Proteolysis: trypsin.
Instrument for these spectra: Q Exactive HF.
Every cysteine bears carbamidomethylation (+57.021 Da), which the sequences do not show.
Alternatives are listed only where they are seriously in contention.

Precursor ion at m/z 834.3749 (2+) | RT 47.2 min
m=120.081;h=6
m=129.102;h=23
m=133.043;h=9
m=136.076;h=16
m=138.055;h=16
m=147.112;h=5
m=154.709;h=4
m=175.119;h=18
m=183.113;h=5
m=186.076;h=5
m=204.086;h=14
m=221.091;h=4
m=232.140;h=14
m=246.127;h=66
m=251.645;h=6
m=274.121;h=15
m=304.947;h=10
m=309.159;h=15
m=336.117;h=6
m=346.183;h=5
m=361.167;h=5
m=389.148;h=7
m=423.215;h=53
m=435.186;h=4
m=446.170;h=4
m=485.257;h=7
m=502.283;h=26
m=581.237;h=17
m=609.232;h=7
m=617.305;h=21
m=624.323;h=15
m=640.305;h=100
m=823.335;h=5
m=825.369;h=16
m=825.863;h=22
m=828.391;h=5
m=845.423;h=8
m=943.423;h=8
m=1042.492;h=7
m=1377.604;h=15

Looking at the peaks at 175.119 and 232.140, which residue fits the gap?
That is a gap of 57.021, so it matches glycine (G) (residue mass 57.021).

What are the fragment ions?
  175.12 y1 +R
  232.14 y2 +G
  502.28 y4 +NR
  617.31 y5 +D
  845.42 y7 +LD
  423.22 y7^2
  640.31 y11^2
  274.12 b2 +CI
  389.15 b3 +D
  446.17 b4 +G
  609.23 b5 +Y
  823.34 b7 +VD
  485.26 y4-NH3
  828.39 y7-NH3
  943.42 y8-NH3
  1042.49 y9-NH3
  1377.60 y12-NH3
  133.04 a1
  246.13 a2
  581.24 a5
  825.37 prec-H2O^2
  825.86 prec-NH3^2
  221.09 internal-GY
  336.12 internal-DGY
  435.19 internal-DGYV
  136.08 Imm-Y

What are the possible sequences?
- CIDGYVDLDDNRGR 0.99

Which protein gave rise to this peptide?
Uncharacterized protein (DPMN_153821, A0A9D4FQL9), residues 219 to 232 (not unique: other genes encoding it, 1).

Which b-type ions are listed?
b2, b3, b4, b5 and b7.